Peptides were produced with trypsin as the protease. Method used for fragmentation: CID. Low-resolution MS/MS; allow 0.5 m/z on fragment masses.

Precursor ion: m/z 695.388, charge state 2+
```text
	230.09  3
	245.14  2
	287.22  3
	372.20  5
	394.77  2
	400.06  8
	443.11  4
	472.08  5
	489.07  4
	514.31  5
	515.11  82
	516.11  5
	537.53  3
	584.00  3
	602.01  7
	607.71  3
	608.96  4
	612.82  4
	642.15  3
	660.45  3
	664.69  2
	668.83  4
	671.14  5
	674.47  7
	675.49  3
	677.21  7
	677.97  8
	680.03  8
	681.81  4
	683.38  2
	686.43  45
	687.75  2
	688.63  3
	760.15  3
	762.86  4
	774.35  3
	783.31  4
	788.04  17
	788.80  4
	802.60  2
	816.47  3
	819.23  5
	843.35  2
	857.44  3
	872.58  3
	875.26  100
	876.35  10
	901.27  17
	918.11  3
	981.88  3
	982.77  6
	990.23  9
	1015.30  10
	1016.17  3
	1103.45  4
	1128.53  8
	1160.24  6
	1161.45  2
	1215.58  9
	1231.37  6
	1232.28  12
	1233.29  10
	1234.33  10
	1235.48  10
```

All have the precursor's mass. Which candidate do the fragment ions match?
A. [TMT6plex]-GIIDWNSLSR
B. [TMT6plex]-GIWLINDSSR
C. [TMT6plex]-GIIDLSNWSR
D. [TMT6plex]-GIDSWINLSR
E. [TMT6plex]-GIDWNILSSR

Candidate D.

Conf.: confident
Annotation:
  372.20 a2
  400.06 b2
  472.08 y4-NH3
  489.07 y4
  515.11 b3
  516.11 b3 iso1
  686.43 precursor-H2O++
  760.15 a5
  788.04 y6 or b5
  875.26 y7
  876.35 y7 iso1
  901.27 b6
  990.23 y8
  1015.30 b7
  1016.17 b7 iso1
  1103.45 y9
  1128.53 b8
  1215.58 b9